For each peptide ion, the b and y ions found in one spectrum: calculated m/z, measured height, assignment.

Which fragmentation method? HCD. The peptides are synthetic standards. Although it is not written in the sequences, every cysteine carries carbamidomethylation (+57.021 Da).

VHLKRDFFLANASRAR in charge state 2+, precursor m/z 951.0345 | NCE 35
(175.119 m/z, 33) y1|(237.135 m/z, 100) b2|(246.156 m/z, 25) y2|(350.219 m/z, 50) b3|(402.257 m/z, 8) y3|
(478.314 m/z, 8) b4|(634.415 m/z, 25) b5|(706.893 m/z, 8) b12(2+)|(749.442 m/z, 75) b6|(828.460 m/z, 50) b14(2+)|
(858.490 m/z, 8) y8|(863.979 m/z, 67) b15(2+)|(1005.559 m/z, 8) y9|(1152.627 m/z, 42) y10|(1156.663 m/z, 8) b9|
(1267.654 m/z, 25) y11

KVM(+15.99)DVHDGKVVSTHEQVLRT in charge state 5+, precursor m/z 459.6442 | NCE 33
(120.066 m/z, 35) y1|(228.171 m/z, 6) b2|(276.167 m/z, 26) y2|(342.839 m/z, 4) b9(3+)|(363.684 m/z, 7) b6(2+)|
(375.206 m/z, 6) b3|(389.251 m/z, 50) y3|(408.885 m/z, 2) b11(3+)|(421.197 m/z, 11) b7(2+)|(441.743 m/z, 67) y7(2+)|
(449.708 m/z, 13) b8(2+)|(485.276 m/z, 20) y13(3+)|(488.319 m/z, 46) y4|(490.233 m/z, 37) b4|(492.267 m/z, 28) y8(2+)|
(513.755 m/z, 31) b9(2+)|(517.265 m/z, 9) b14(3+)|(523.618 m/z, 15) y14(3+)|(535.783 m/z, 100) y9(2+)|(560.279 m/z, 9) b15(3+)|
(563.290 m/z, 19) b10(2+)|(569.304 m/z, 26) y15(3+)|(585.317 m/z, 65) y10(2+)|(589.301 m/z, 9) b5|(616.378 m/z, 35) y5|
(634.852 m/z, 17) y11(2+)|(640.669 m/z, 7) y17(3+)|(656.340 m/z, 6) b12(2+)|(689.681 m/z, 7) y18(3+)|(726.360 m/z, 4) b6|
(727.410 m/z, 7) y13(2+)|(745.420 m/z, 39) y6|(784.923 m/z, 2) y14(2+)|(882.479 m/z, 9) y7|(898.409 m/z, 4) b8|
(983.527 m/z, 2) y8|(1070.559 m/z, 2) y9

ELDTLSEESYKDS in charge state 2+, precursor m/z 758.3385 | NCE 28
(106.050 m/z, 3) y1|(221.077 m/z, 12) y2|(243.134 m/z, 19) b2|(349.172 m/z, 37) y3|(358.161 m/z, 9) b3|
(459.209 m/z, 23) b4|(512.235 m/z, 16) y4|(529.238 m/z, 2) y9(2+)|(572.293 m/z, 8) b5|(599.267 m/z, 25) y5|
(637.275 m/z, 1) y11(2+)|(659.325 m/z, 3) b6|(705.817 m/z, 2) b12(2+)|(728.310 m/z, 20) y6|(788.367 m/z, 2) b7|
(857.352 m/z, 21) y7|(917.410 m/z, 2) b8|(944.384 m/z, 100) y8|(1004.442 m/z, 1) b9|(1057.468 m/z, 27) y9|
(1158.516 m/z, 18) y10|(1273.543 m/z, 37) y11|(1386.627 m/z, 1) y12

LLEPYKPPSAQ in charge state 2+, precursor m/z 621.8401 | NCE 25
(147.076 m/z, 10) y1|(218.114 m/z, 3) y2|(227.175 m/z, 71) b2|(356.218 m/z, 35) b3|(395.708 m/z, 2) y7(2+)|
(444.235 m/z, 51) y8(2+)|(499.251 m/z, 46) y5|(508.756 m/z, 7) y9(2+)|(627.346 m/z, 8) y6|(790.409 m/z, 5) y7|
(887.462 m/z, 100) y8|(1016.505 m/z, 20) y9|(1025.567 m/z, 1) b9

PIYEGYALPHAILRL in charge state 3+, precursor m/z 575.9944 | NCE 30
(132.102 m/z, 4) y1|(211.144 m/z, 51) b2|(288.203 m/z, 4) y2|(361.737 m/z, 14) y6(2+)|(374.207 m/z, 11) b3|
(401.287 m/z, 7) y3|(410.264 m/z, 49) y7(2+)|(466.806 m/z, 7) y8(2+)|(502.324 m/z, 5) y9(2+)|(503.250 m/z, 6) b4|
(514.371 m/z, 12) y4|(560.271 m/z, 3) b5|(571.287 m/z, 2) b10(2+)|(583.856 m/z, 4) y10(2+)|(585.408 m/z, 24) y5|
(606.806 m/z, 1) b11(2+)|(612.367 m/z, 26) y11(2+)|(676.888 m/z, 18) y12(2+)|(722.467 m/z, 12) y6|(723.335 m/z, 4) b6|
(758.420 m/z, 54) y13(2+)|(794.372 m/z, 11) b7|(814.962 m/z, 7) y14(2+)|(819.520 m/z, 100) y7|(907.456 m/z, 3) b8|
(932.604 m/z, 12) y8|(1003.641 m/z, 12) y9|(1166.704 m/z, 2) y10|(1223.726 m/z, 8) y11|(1352.769 m/z, 2) y12

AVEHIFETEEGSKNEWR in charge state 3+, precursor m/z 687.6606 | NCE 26
(171.113 m/z, 18) b2|(361.198 m/z, 45) y2|(437.214 m/z, 27) b4|(438.720 m/z, 18) y7(2+)|(503.241 m/z, 18) y8(2+)|
(550.298 m/z, 27) b5|(604.284 m/z, 18) y4|(756.342 m/z, 100) y12(2+)|(812.884 m/z, 73) y13(2+)|(826.409 m/z, 18) b7|
(850.892 m/z, 27) b15(2+)|(876.432 m/z, 18) y7|(881.413 m/z, 36) y14(2+)|(945.935 m/z, 55) y15(2+)|(1005.475 m/z, 18) y8

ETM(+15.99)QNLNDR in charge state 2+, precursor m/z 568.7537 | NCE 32
(175.119 m/z, 42) y1|(231.098 m/z, 7) b2|(290.146 m/z, 35) y2|(404.189 m/z, 83) y3|(453.709 m/z, 30) y7(2+)|
(504.232 m/z, 5) y8(2+)|(517.273 m/z, 74) y4|(631.316 m/z, 100) y5|(759.374 m/z, 95) y6|(906.410 m/z, 22) y7|
(1007.457 m/z, 15) y8